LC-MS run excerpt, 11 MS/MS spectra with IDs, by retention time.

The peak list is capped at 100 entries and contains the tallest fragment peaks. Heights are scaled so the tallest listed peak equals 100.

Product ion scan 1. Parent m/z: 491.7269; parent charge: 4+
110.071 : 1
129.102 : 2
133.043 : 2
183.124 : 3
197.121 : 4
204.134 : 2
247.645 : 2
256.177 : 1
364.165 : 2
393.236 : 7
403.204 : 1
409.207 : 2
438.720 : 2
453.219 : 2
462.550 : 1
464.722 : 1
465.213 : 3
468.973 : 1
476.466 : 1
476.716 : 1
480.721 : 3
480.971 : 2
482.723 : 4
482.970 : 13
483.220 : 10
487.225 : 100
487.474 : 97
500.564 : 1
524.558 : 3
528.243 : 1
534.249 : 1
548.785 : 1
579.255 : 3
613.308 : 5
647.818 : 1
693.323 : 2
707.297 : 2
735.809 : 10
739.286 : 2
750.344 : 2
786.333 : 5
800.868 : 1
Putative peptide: RVHTGERPYEC[+57.0215]NTC[+57.0215]GK, 99%
Modifications: carbamidomethylation on C11 and carbamidomethylation on C14 | Chemical formula: C79H126N28O27S2 | Monoisotopic mass: 1962.8789 Da | Bond coverage: 10 of 15 | Order not fixed by the main ion series: R1-V2, E6-Y9, G15-K16
Interpreted peaks:
m/z 110.071: immonium H
m/z 129.102: y1-H2O
m/z 133.043: immonium C(cam)
m/z 197.121: b3++
m/z 204.134: y2
m/z 247.645: b4++
m/z 256.177: b2
m/z 364.165: y3
m/z 393.236: b3
m/z 409.207: b10+++
m/z 462.550: b11+++
m/z 465.213: y4
m/z 487.225: p-H2O++++
m/z 487.474: p-NH3++++
m/z 500.564: b12+++
m/z 524.558: y13+++
m/z 534.249: b13+++
m/z 548.785: b9++
m/z 579.255: y5
m/z 613.308: b10++
m/z 693.323: b11++
m/z 707.297: y11++
m/z 735.809: y12++
m/z 739.286: y6
m/z 750.344: b12++
m/z 786.333: y13++
m/z 800.868: b13++

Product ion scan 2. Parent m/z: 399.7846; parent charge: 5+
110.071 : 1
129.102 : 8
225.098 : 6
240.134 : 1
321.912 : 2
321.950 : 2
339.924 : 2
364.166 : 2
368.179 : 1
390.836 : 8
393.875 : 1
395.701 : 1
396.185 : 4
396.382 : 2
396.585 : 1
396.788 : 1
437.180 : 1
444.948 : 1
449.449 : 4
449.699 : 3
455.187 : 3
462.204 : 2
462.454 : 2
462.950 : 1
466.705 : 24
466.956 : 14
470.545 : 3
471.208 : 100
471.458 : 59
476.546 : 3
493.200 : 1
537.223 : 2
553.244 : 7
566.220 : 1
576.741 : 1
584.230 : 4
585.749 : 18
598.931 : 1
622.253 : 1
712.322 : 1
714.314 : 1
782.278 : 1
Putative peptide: ISHTEEKPYKC[+57.0215]EEC[+57.0215]GK, 99%
Modifications: carbamidomethylation on C11 and carbamidomethylation on C14 | Chemical formula: C83H131N23O30S2 | Monoisotopic mass: 1993.8874 Da | Bond coverage: 9 of 15 | Order not fixed by the main ion series: I1-S2, T4-E5, E6-K7, Y9-K10, C14-K16
Interpreted peaks:
m/z 110.071: immonium H
m/z 129.102: y1-H2O
m/z 364.166: y3
m/z 390.836: y9+++
m/z 396.185: p-H2O^5
m/z 396.382: p-NH3^5
m/z 396.585: p-NH3^5 iso1
m/z 396.788: p-NH3^5 iso2
m/z 476.546: y11+++
m/z 493.200: y4
m/z 537.223: y8++
m/z 553.244: y13+++
m/z 576.741: y9-H2O++
m/z 585.749: y9++
m/z 598.931: y14+++
m/z 622.253: y5
m/z 714.314: y11++
m/z 782.278: y6

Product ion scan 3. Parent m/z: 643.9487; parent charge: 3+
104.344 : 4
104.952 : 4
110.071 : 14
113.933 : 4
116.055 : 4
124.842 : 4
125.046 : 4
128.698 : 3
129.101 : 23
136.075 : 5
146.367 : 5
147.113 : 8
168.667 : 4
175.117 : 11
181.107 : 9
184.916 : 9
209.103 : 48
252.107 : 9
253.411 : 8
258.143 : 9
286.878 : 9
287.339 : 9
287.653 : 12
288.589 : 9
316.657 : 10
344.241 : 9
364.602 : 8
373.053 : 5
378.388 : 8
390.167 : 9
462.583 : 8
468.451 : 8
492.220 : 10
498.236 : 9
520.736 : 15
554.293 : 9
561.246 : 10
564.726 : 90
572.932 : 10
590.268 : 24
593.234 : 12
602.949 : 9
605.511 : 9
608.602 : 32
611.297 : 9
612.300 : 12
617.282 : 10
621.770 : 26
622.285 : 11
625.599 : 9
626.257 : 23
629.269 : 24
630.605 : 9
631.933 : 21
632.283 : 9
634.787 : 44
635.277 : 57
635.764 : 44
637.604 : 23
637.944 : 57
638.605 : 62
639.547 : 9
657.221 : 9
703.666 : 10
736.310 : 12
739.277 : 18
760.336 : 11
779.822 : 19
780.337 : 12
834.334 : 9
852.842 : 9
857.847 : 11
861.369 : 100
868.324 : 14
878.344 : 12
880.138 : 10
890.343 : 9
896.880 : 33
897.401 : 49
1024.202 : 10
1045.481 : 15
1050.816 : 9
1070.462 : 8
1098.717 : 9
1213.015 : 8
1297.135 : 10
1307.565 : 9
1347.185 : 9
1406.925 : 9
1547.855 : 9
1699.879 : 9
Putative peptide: HAYSTQSDTSYDNRER, 90%
Modifications: none | Chemical formula: C78H116N26O32 | Monoisotopic mass: 1928.8249 Da | Bond coverage: 8 of 15 | Order not fixed by the main ion series: T5-Q6, S7-D8, T9-D12, N13-E15
Interpreted peaks:
m/z 110.071: immonium H
m/z 136.075: immonium Y
m/z 175.117: y1
m/z 181.107: a2
m/z 209.103: b2
m/z 287.653: y4++
m/z 520.736: y8++
m/z 621.770: y10++
m/z 637.944: p-H2O+++
m/z 736.310: y12++
m/z 779.822: y13++
m/z 852.842: y14-NH3++
m/z 861.369: y14++
m/z 878.344: b15++
m/z 890.343: b8
m/z 896.880: y15++

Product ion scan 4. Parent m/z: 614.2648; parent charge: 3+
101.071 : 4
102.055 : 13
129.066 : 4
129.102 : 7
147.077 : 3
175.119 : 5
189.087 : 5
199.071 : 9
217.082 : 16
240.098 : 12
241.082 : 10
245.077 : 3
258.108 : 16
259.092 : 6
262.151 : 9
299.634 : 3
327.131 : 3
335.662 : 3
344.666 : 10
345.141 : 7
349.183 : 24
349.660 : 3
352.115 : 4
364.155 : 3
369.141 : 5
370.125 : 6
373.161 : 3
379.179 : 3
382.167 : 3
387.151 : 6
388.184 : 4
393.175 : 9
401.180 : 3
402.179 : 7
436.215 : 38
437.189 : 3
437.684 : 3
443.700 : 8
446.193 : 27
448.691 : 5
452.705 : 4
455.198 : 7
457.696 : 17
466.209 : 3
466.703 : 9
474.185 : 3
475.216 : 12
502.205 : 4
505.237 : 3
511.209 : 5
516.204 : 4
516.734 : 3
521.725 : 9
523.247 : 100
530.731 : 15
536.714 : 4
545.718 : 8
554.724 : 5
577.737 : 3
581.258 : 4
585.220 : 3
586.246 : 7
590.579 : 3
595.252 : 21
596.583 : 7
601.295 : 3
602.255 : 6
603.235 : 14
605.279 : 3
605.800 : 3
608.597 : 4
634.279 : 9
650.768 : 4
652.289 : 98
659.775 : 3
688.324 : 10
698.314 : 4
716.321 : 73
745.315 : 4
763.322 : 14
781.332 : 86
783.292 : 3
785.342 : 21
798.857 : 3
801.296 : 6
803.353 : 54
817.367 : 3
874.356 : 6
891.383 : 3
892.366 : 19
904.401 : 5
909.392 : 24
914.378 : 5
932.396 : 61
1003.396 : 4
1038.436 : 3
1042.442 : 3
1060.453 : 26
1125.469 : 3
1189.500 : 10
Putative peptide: DERDSLSEQEESSSSR, 99%
Modifications: none | Chemical formula: C69H113N23O36 | Monoisotopic mass: 1839.7719 Da | Bond coverage: 14 of 15 | Order not fixed by the main ion series: D1-E2
Interpreted peaks:
m/z 101.071: immonium Q
m/z 102.055: immonium E
m/z 175.119: y1
m/z 217.082: a2
m/z 240.098: internal-EQ-H2O
m/z 241.082: internal-EE-H2O
m/z 245.077: b2
m/z 258.108: internal-EQ
m/z 259.092: internal-EE
m/z 262.151: y2
m/z 327.131: internal-SEQ-H2O
m/z 345.141: internal-SEQ
m/z 349.183: y3
m/z 349.660: b6-H2O++
m/z 369.141: internal-EQE-H2O
m/z 382.167: y7-H2O++
m/z 387.151: internal-EQE
m/z 393.175: b7-H2O++
m/z 401.180: b3
m/z 402.179: b7++
m/z 436.215: y4
m/z 446.193: y8-H2O++
m/z 455.198: y8++
m/z 457.696: b8-H2O++
m/z 466.703: b8++
m/z 474.185: internal-SEQE
m/z 505.237: y5-H2O
m/z 511.209: y9-NH3++
m/z 516.204: b4
m/z 521.725: b9-H2O++
m/z 523.247: y5
m/z 530.731: b9++
m/z 554.724: y10-NH3++
m/z 585.220: b5-H2O
m/z 586.246: b10-H2O++
m/z 595.252: b10++
m/z 603.235: b5
m/z 634.279: y6-H2O
m/z 650.768: b11-H2O++
m/z 652.289: y6
m/z 659.775: b11++
m/z 688.324: a6
m/z 698.314: b6-H2O
m/z 716.321: b6
m/z 763.322: y7-H2O
m/z 781.332: y7
m/z 785.342: b7-H2O
m/z 798.857: y14++
m/z 803.353: b7
m/z 891.383: y8-H2O
m/z 892.366: y8-NH3
m/z 904.401: a8
m/z 909.392: y8
m/z 914.378: b8-H2O
m/z 932.396: b8
m/z 1038.436: y9
m/z 1042.442: b9-H2O
m/z 1060.453: b9
m/z 1125.469: y10
m/z 1189.500: b10

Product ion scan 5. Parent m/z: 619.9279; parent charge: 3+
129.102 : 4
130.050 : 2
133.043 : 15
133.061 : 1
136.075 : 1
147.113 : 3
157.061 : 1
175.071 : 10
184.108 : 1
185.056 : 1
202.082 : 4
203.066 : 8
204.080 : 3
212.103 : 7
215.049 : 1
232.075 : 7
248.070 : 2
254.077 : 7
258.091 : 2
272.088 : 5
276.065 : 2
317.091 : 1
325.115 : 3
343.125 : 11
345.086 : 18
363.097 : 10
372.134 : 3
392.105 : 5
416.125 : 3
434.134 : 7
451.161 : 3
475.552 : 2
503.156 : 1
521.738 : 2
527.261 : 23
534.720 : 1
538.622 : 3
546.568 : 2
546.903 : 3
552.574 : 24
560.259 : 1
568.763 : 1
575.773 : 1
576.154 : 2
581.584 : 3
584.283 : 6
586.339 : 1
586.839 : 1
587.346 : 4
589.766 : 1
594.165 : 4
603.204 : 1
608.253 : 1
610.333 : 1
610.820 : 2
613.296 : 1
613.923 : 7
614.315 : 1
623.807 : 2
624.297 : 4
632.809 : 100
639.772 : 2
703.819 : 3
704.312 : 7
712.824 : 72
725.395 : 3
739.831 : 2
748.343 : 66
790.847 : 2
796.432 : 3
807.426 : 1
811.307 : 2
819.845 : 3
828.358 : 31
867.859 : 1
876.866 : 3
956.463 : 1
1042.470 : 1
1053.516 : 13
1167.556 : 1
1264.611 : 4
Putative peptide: DSC[+57.0215]AC[+57.0215]PNPC[+57.0215]ASTRYAK, 99%
Modifications: carbamidomethylation on C3, carbamidomethylation on C5 and carbamidomethylation on C9 | Chemical formula: C73H116N24O27S3 | Monoisotopic mass: 1856.7604 Da | Bond coverage: 11 of 15 | Order not fixed by the main ion series: S11-A15
Interpreted peaks:
m/z 129.102: y1-H2O
m/z 133.043: immonium C(cam)
m/z 136.075: immonium Y
m/z 147.113: y1
m/z 175.071: a2
m/z 184.108: internal-PN-CO
m/z 185.056: b2-H2O
m/z 203.066: b2
m/z 204.080: internal-C[+57.0215]A-CO
m/z 212.103: internal-PN
m/z 232.075: internal-C[+57.0215]A
m/z 248.070: internal-SC[+57.0215]
m/z 258.091: internal-C[+57.0215]P
m/z 345.086: b3-H2O
m/z 363.097: b3
m/z 372.134: internal-C[+57.0215]PN
m/z 392.105: internal-C[+57.0215]AC[+57.0215]
m/z 416.125: b4-H2O
m/z 434.134: b4
m/z 527.261: y9++
m/z 552.574: y14+++
m/z 575.773: y10-NH3++
m/z 576.154: b5-H2O
m/z 581.584: y15+++
m/z 584.283: y10++
m/z 594.165: b5
m/z 613.923: p-H2O+++
m/z 623.807: y11-H2O++
m/z 624.297: y11-NH3++
m/z 632.809: y11++
m/z 703.819: y12-H2O++
m/z 704.312: y12-NH3++
m/z 712.824: y12++
m/z 725.395: y6
m/z 739.831: y13-NH3++
m/z 748.343: y13++
m/z 796.432: y7
m/z 819.845: y14-NH3++
m/z 828.358: y14++
m/z 956.463: y8
m/z 1053.516: y9
m/z 1167.556: y10
m/z 1264.611: y11

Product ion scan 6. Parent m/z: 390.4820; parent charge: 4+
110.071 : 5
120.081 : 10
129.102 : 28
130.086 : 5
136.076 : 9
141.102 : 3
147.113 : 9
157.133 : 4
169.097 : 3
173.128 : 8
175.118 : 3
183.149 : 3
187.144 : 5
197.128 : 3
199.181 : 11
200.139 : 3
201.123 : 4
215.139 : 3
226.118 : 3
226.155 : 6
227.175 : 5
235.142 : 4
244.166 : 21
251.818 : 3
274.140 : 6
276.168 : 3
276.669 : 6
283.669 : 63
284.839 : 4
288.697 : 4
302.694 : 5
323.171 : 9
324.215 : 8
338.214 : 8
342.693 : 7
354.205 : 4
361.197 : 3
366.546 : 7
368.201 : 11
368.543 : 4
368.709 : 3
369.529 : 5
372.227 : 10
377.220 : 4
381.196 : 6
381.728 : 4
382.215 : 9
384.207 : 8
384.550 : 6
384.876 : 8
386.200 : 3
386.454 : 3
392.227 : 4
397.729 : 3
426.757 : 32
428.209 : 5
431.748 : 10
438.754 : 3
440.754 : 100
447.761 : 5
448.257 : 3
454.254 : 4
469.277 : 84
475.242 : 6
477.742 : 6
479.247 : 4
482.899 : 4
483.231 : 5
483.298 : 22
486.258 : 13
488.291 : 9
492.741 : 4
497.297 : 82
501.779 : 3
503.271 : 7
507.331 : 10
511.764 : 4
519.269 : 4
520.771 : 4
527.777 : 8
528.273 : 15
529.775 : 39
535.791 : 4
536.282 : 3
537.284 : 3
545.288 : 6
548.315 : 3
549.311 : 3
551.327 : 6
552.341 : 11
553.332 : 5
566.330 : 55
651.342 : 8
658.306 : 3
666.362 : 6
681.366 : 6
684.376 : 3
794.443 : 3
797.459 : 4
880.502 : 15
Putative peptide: AKSRPGSPVLPPGAPK, 99%
Modifications: none | Chemical formula: C70H119N21O19 | Monoisotopic mass: 1557.8991 Da | Bond coverage: 8 of 15 | Order not fixed by the main ion series: A1-K2, S3-S7, P8-V9, G13-A14
Interpreted peaks:
m/z 129.102: y1-H2O
m/z 130.086: y1-NH3
m/z 141.102: internal-AP-CO
m/z 147.113: y1
m/z 169.097: internal-AP
m/z 197.128: internal-PV
m/z 200.139: b2
m/z 226.118: internal-PGA
m/z 226.155: y2-H2O
m/z 235.142: y5++
m/z 244.166: y2
m/z 283.669: y6++
m/z 323.171: internal-PPGA
m/z 342.693: b7++
m/z 372.227: y4
m/z 382.215: b8-H2O++
m/z 431.748: b9-H2O++
m/z 440.754: b9++
m/z 469.277: y5
m/z 488.291: b10-H2O++
m/z 497.297: b10++
m/z 566.330: y6
m/z 666.362: b7-H2O
m/z 684.376: b7
m/z 880.502: b9

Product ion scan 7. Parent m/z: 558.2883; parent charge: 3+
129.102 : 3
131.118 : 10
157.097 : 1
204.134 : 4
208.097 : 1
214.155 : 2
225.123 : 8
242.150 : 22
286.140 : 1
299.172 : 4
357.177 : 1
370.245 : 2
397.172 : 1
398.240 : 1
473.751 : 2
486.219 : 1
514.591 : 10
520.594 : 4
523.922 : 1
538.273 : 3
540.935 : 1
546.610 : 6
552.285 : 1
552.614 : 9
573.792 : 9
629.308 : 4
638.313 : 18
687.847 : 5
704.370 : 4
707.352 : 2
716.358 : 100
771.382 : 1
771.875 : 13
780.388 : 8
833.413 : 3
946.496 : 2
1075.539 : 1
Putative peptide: LQGVEAELEGARSEGK, 99%
Modifications: none | Chemical formula: C69H117N21O27 | Monoisotopic mass: 1671.8428 Da | Bond coverage: 10 of 15 | Order not fixed by the main ion series: G10-E14, G15-K16
Interpreted peaks:
m/z 129.102: y1-H2O
m/z 157.097: internal-GV
m/z 204.134: y2
m/z 214.155: a2
m/z 225.123: b2-NH3
m/z 242.150: b2
m/z 286.140: internal-GVE
m/z 299.172: b3
m/z 357.177: internal-GVEA
m/z 370.245: a4
m/z 398.240: b4
m/z 473.751: y9++
m/z 520.594: y15+++
m/z 538.273: y10++
m/z 552.285: p-H2O+++
m/z 552.614: p-NH3+++
m/z 573.792: y11++
m/z 629.308: y12-H2O++
m/z 638.313: y12++
m/z 687.847: y13++
m/z 704.370: y7
m/z 707.352: y14-H2O++
m/z 716.358: y14++
m/z 771.382: y15-H2O++
m/z 771.875: y15-NH3++
m/z 780.388: y15++
m/z 833.413: y8
m/z 946.496: y9
m/z 1075.539: y10

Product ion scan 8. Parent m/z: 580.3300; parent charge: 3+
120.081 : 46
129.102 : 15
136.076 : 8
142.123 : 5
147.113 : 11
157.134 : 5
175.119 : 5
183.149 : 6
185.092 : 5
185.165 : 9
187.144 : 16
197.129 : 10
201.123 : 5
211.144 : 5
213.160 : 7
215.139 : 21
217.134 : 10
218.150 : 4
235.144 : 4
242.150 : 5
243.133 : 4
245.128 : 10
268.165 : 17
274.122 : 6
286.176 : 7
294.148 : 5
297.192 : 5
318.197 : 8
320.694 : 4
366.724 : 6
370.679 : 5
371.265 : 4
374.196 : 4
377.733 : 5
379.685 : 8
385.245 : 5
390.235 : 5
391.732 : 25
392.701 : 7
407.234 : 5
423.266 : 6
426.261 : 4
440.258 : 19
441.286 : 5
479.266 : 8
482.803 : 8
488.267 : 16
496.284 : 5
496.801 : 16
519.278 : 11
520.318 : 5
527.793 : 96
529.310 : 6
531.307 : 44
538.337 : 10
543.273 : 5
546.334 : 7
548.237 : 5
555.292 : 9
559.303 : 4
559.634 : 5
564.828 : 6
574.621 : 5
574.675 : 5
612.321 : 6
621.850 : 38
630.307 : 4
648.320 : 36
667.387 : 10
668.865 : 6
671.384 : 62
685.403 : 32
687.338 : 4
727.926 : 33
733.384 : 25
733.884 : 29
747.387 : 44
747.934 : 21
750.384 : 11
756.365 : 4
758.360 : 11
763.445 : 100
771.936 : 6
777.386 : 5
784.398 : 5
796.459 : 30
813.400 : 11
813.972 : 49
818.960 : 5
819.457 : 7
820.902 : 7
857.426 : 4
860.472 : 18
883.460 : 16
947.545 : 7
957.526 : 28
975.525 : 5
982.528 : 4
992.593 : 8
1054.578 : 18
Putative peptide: FPAKIQPPLVEEATAK, 99%
Modifications: none | Chemical formula: C81H131N19O23 | Monoisotopic mass: 1737.9665 Da | Bond coverage: 11 of 15 | Order not fixed by the main ion series: A3-Q6, A13-T14
Interpreted peaks:
m/z 120.081: immonium F
m/z 129.102: y1-H2O
m/z 147.113: y1
m/z 201.123: y2-NH3
m/z 217.134: a2
m/z 218.150: y2
m/z 245.128: b2
m/z 297.192: internal-PAK
m/z 374.196: y7++
m/z 390.235: y4
m/z 391.732: b7++
m/z 440.258: b8++
m/z 479.266: y9++
m/z 496.801: b9++
m/z 519.278: y5
m/z 527.793: y10++
m/z 531.307: y15+++
m/z 538.337: internal-PAKIQ
m/z 546.334: b10++
m/z 630.307: y6-H2O
m/z 648.320: y6
m/z 667.387: b6-H2O
m/z 685.403: b6
m/z 747.387: y7
m/z 747.934: y14++
m/z 796.459: y15++
m/z 860.472: y8
m/z 957.526: y9
m/z 992.593: b9
m/z 1054.578: y10

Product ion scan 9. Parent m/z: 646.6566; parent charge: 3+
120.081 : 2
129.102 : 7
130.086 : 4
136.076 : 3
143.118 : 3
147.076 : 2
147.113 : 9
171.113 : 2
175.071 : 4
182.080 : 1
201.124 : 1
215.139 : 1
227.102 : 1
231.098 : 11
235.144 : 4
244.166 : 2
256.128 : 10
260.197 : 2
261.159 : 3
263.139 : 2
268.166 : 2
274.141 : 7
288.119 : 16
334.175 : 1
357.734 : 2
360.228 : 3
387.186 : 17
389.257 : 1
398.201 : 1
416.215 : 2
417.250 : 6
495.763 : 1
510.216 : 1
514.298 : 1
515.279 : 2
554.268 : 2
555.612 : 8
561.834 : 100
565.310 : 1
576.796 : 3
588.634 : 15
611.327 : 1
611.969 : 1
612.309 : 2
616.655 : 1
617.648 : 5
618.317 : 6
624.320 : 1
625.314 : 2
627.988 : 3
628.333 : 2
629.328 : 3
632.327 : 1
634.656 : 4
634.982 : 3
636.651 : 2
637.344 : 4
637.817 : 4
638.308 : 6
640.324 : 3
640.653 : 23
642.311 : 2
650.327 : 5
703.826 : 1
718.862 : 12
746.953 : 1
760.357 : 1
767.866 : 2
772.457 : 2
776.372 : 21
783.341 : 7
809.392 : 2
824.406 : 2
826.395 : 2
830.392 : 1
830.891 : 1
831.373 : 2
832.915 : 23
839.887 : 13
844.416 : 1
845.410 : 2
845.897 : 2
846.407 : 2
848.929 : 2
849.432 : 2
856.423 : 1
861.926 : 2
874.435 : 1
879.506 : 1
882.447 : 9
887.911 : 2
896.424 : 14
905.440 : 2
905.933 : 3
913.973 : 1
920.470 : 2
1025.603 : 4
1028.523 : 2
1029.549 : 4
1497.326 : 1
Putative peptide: SSVLDHFYC[+57.0215]DRGQLLK, 99%
Modifications: carbamidomethylation on C9 | Chemical formula: C85H132N24O26S | Monoisotopic mass: 1936.9465 Da | Bond coverage: 11 of 15 | Order not fixed by the main ion series: Y8-D10, R11-Q13
Interpreted peaks:
m/z 120.081: immonium F
m/z 129.102: y1-H2O
m/z 130.086: y1-NH3
m/z 136.076: immonium Y
m/z 147.076: a2
m/z 147.113: y1
m/z 175.071: b2
m/z 256.128: b3-H2O
m/z 260.197: y2
m/z 274.141: b3
m/z 357.734: y6++
m/z 555.612: y13+++
m/z 576.796: y9++
m/z 588.634: y14+++
m/z 617.648: y15+++
m/z 640.653: p-H2O+++
m/z 650.327: y10++
m/z 718.862: y11++
m/z 767.866: y12-NH3++
m/z 776.372: y12++
m/z 783.341: b13++
m/z 824.406: y13-NH3++
m/z 831.373: b14-NH3++
m/z 832.915: y13++
m/z 839.887: b14++
m/z 882.447: y14++
m/z 887.911: b15-NH3++
m/z 896.424: b15++

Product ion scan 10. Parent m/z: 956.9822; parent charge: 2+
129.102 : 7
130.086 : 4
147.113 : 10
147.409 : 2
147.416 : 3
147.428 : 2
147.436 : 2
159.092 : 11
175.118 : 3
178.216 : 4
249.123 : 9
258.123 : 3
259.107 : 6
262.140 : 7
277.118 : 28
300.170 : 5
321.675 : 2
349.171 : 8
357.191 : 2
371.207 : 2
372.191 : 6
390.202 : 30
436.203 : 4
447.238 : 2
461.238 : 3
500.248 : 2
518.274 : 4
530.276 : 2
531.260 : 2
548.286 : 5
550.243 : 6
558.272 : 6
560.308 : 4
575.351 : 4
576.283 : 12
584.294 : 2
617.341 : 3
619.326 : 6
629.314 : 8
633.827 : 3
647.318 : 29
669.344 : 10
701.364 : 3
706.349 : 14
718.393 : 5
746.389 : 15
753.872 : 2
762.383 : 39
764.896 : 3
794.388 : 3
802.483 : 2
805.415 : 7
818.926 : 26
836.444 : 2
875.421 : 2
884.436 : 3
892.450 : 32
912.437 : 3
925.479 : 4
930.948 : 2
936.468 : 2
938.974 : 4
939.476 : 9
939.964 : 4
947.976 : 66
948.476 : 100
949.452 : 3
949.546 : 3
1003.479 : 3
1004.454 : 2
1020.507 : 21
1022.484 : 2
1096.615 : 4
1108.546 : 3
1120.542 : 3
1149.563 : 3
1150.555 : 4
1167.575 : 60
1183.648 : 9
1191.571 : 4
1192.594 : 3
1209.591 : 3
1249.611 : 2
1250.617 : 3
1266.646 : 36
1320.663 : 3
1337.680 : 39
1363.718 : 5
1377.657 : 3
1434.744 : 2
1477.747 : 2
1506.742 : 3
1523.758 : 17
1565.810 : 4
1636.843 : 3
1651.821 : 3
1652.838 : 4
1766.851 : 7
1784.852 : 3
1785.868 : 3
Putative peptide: EFLWAVFQSVRNSSDK, 99%
Modifications: none | Chemical formula: C87H129N23O26 | Monoisotopic mass: 1911.9479 Da | Bond coverage: 14 of 15 | Order not fixed by the main ion series: E1-F2
Interpreted peaks:
m/z 129.102: y1-H2O
m/z 130.086: y1-NH3
m/z 147.113: y1
m/z 159.092: immonium W
m/z 249.123: a2
m/z 258.123: internal-WA
m/z 259.107: b2-H2O
m/z 262.140: y2
m/z 277.118: b2
m/z 300.170: internal-LW
m/z 349.171: y3
m/z 357.191: internal-WAV
m/z 371.207: internal-LWA
m/z 372.191: b3-H2O
m/z 390.202: b3
m/z 436.203: y4
m/z 447.238: internal-FLW
m/z 518.274: internal-FLWA
m/z 548.286: a4
m/z 550.243: y5
m/z 558.272: b4-H2O
m/z 576.283: b4
m/z 584.294: y10++
m/z 619.326: a5
m/z 629.314: b5-H2O
m/z 633.827: y11++
m/z 647.318: b5
m/z 669.344: y12++
m/z 706.349: y6
m/z 718.393: a6
m/z 746.389: b6
m/z 753.872: y13-NH3++
m/z 762.383: y13++
m/z 805.415: y7
m/z 818.926: y14++
m/z 875.421: y8-NH3
m/z 892.450: y8
m/z 947.976: p-H2O++
m/z 948.476: p-NH3++
m/z 1003.479: y9-NH3
m/z 1020.507: y9
m/z 1108.546: b9
m/z 1149.563: y10-H2O
m/z 1150.555: y10-NH3
m/z 1167.575: y10
m/z 1249.611: y11-NH3
m/z 1250.617: y11-NH3 iso1
m/z 1266.646: y11
m/z 1320.663: y12-NH3
m/z 1337.680: y12
m/z 1363.718: b11
m/z 1477.747: b12
m/z 1506.742: y13-NH3
m/z 1523.758: y13
m/z 1636.843: y14
m/z 1651.821: b14
m/z 1652.838: b14 iso1
m/z 1766.851: b15

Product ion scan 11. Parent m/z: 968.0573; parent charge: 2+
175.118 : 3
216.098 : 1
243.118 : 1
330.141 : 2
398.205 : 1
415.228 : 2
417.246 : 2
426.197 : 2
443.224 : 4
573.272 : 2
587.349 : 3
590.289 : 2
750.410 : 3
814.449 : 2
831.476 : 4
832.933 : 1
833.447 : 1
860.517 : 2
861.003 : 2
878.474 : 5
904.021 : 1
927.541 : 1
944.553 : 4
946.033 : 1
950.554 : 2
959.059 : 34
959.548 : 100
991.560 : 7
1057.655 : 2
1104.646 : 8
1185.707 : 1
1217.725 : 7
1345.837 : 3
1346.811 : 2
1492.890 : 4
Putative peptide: QSNIFKILLQYGILER, 99%
Modifications: none | Chemical formula: C90H147N23O24 | Monoisotopic mass: 1934.0989 Da | Bond coverage: 13 of 15 | Order not fixed by the main ion series: G12-I13, L14-E15
Interpreted peaks:
m/z 175.118: y1
m/z 216.098: b2
m/z 330.141: b3
m/z 415.228: a4
m/z 417.246: y3
m/z 426.197: b4-NH3
m/z 443.224: b4
m/z 573.272: b5-NH3
m/z 587.349: y5
m/z 590.289: b5
m/z 750.410: y6
m/z 814.449: b7-NH3
m/z 831.476: b7
m/z 860.517: y14++
m/z 878.474: y7
m/z 904.021: y15++
m/z 927.541: b8-NH3
m/z 944.553: b8
m/z 959.059: p-H2O++
m/z 959.548: p-NH3++
m/z 991.560: y8
m/z 1057.655: b9
m/z 1104.646: y9
m/z 1185.707: b10
m/z 1217.725: y10
m/z 1345.837: y11
m/z 1492.890: y12

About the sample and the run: Experimental condition: run type: standard. Fragmentation: HCD. These are synthetic peptides, not a digest.